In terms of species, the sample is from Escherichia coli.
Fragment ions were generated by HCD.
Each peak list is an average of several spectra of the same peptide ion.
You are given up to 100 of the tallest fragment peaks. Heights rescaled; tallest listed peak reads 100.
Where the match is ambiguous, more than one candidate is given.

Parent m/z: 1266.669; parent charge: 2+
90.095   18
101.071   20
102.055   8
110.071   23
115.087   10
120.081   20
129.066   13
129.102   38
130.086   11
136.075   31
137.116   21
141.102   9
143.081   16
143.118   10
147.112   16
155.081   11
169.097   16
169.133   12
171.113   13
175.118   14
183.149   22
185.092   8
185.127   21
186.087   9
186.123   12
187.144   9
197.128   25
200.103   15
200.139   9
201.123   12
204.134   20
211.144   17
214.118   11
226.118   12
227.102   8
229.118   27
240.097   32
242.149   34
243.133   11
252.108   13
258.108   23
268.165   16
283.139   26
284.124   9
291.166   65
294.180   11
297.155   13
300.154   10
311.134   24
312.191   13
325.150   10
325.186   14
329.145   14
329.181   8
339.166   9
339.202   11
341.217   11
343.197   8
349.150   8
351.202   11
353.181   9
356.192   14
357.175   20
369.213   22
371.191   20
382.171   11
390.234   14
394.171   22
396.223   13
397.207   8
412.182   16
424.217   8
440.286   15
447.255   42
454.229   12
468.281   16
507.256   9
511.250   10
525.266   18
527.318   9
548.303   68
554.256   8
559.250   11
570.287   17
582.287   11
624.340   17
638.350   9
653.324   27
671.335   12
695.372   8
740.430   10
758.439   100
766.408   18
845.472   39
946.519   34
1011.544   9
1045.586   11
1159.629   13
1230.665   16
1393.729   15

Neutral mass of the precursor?
Take the m/z, subtract 1.00728, multiply what remains by 2, and you get 2531.323 Da.

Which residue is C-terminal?
Lysine, i.e. K.

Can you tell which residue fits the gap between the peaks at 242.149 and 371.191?
The spacing comes out at 129.042. That corresponds to glutamate (E), residue mass 129.043.

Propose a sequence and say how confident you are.
AAVEQATINLQYANVTSPITGVSGK
Conf.: 99%

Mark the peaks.
101.071 Imm-Q, 102.055 Imm-E, 115.087 a2+, 129.102 y1-H2O+, 130.086 y1-NH3+, 136.075 Imm-Y, 143.081 b2+, 147.112 y1+, 186.123 y2-H2O+, 204.134 y2+, 242.149 b3+, 291.166 y3+, 294.180 internal PIT-H2O, 300.154 internal AVE, 311.134 internal EQA-H2O, 312.191 internal PIT, 329.145 internal EQA, 329.181 internal TIN, 339.166 internal VEQ-H2O, 341.217 internal INL, 343.197 a4+, 349.150 internal YAN, 353.181 b4-H2O+, 356.192 internal NLQ, 357.175 internal VEQ, 369.213 internal PITG, 371.191 b4+, 390.234 y4+, 447.255 y5+, 468.281 internal PITGV, 548.303 y6+, 570.287 b6+, 653.324 b7-H2O+, 671.335 b7+, 740.430 y8-H2O+, 758.439 y8+, 766.408 b8-H2O+, 845.472 y9+, 946.519 y10+, 1011.544 b10+, 1045.586 y11+, 1159.629 y12+, 1230.665 y13+, 1393.729 y14+

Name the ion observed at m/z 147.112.
m/z 147.112 is assigned as y1+, that is, the last residue (K), charge 1+.

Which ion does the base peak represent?
m/z 758.439 is labelled y8+, which refers to the last 8 residues (PITGVSGK), charge 1+.

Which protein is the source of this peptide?
Multidrug resistance protein MdtE (mdtE, P37636), residues 158 to 182.